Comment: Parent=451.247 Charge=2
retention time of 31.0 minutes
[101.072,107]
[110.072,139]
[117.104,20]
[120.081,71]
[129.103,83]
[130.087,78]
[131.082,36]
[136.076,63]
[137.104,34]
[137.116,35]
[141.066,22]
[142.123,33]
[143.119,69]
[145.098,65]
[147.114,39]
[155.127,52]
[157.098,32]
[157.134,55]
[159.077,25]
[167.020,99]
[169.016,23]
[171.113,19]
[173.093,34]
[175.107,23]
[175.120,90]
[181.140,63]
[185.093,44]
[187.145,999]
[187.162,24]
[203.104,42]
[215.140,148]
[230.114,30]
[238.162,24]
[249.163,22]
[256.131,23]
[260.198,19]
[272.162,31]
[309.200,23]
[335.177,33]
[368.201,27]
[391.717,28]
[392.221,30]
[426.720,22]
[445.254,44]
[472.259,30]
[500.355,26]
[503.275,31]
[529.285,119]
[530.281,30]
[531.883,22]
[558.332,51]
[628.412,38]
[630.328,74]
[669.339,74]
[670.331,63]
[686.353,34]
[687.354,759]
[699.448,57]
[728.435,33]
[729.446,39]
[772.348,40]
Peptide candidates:
* TLGTGSFGR(+6) [99%]
Modifications: a heavy SILAC label on R9
Theoretical neutral mass: 900.4761 Da
Intensity explained: 60%
Bond coverage: 6 of 8
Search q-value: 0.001
Order not shown by the fragments: T1-L2, S6-F7
Annotation: a2 (187.145) | y7 (687.354) | b2 (215.140) | y5 (529.285) | y6 (630.328) | y7-H2O (669.339) | imm(F) (120.081) | LG-CO internal (143.119) | y1 (181.140) | y7-NH3 (670.331) | GT-CO internal (131.082) | y7-H2O++ (335.177) | b3 (272.162) | y4 (472.259) | y8-H2O++ (391.717) | y3-NH3 (368.201) | GT internal (159.077) | y2 (238.162) | GT-H2O internal (141.066) | LG internal (171.113)

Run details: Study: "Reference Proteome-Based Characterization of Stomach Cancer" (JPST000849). The biological source of the sample is Homo sapiens. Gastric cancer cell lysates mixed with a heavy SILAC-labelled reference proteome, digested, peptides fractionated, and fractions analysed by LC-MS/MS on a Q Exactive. Sample conditions: strain: SNU-16; material: cells; health: stomach cancer; fraction: fraction 6. Digestion: trypsin. Instrument used: Q Exactive. Fragmentation used: HCD.